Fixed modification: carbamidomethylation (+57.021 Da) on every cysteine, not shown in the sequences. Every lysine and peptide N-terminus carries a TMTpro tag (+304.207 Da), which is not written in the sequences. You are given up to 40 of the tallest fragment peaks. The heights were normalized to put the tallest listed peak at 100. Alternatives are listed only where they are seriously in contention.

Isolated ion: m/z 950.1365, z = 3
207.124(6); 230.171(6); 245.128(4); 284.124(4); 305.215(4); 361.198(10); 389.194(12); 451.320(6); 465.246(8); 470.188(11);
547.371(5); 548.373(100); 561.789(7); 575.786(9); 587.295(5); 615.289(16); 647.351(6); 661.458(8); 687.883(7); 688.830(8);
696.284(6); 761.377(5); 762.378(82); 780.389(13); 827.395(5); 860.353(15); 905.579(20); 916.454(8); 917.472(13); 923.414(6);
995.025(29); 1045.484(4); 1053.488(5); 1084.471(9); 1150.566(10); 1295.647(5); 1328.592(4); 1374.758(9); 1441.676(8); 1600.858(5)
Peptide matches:
1. CLS[Phospho]DPGPHPEPGEGEPFIPK (confident)
Modified residues: phosphorylation on S3
Elemental formula: C112[13C]14H193N26[15N]4O40PS
Precursor mass error: +2.7 ppm
Explained intensity: 79%
Bonds covered: 8 of 19
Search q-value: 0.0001
Protein match: Sodium/hydrogen exchanger 1 (Slc9a1, Q61165)
Order not fixed by the main ion series: L2-D4, P5-H8, P9-E10, P11-E15, P16-F17
Ions assigned:
- int PF, 245.128
- int EPG, 284.124
- tag ion, 305.215
- int PGPH, 389.194
- y1, 451.320
- b1, 465.246
- int PGEGE, 470.188
- y2, 548.373
- b8-H3PO4²⁺, 575.786
- int PGPHPE, 615.289
- b3-H3PO4, 647.351
- y3, 661.458
- y10²⁺, 687.883
- b10-H3PO4²⁺, 688.830
- b4-H3PO4, 762.378
- b4, 860.353
- y5, 905.579
- b6-H3PO4, 916.454
- precursor-H3PO4³⁺, 917.472
- y16²⁺, 995.025
- b17-H3PO4²⁺, 1045.484
- b8-H3PO4, 1150.566
- y10, 1374.758
- y12, 1600.858

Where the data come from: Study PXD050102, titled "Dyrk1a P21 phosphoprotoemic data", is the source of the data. Taxonomy: Mus musculus. Sample conditions: material: whole brain; time: postnatal day 21; extract: phosphopeptide immunoaffinity enrichment. The digestion used trypsin. Peptides were fragmented with HCD and the spectra were recorded on Orbitrap Fusion.